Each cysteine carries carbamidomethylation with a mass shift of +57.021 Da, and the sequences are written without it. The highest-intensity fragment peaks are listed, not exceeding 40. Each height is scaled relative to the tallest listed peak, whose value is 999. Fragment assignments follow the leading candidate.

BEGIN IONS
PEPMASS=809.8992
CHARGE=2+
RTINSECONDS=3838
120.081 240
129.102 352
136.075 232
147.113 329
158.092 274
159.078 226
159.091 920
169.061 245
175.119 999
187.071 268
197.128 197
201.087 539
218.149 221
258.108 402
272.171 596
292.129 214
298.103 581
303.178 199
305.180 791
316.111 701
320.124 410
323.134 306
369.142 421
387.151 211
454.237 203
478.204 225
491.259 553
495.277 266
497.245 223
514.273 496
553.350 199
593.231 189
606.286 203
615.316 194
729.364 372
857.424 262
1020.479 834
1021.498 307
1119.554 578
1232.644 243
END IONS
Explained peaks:
y1 175.119
y2 303.178
y5 514.273
y6 615.316
y7 729.364
y8 857.424
y9 1020.479
y10 1119.554
y11 1232.644
b2 187.071
b3 316.111
b4 387.151
y1-NH3 158.092
y5-NH3 497.245
b2-H2O 169.061
b3-H2O 298.103
b4-H2O 369.142
a2 159.078
internal EA 201.087
internal GEA 258.108
internal YQ 292.129
immonium Y 136.075
ID: EGEAIVYQNTPGGQR [high]
Chemical formula: C68H107N21O25; Theoretical neutral mass: 1617.7747 Da; Share of listed intensity explained: 57%; Backbone bonds with an ion: 11 of 14; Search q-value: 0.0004; Observed mass: 1617.784 Da; Residues whose order the peaks leave open: E1-G2, P11-G13

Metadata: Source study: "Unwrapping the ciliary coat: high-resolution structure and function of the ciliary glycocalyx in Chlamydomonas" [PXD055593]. The sample under study is from Chlamydomonas reinhardtii. Experimental condition: strain: M32; genotype: wild type; material: isolated cilia. Enzyme used for proteolysis: trypsin. Spectra from Q Exactive HF, fragmentation method HCD.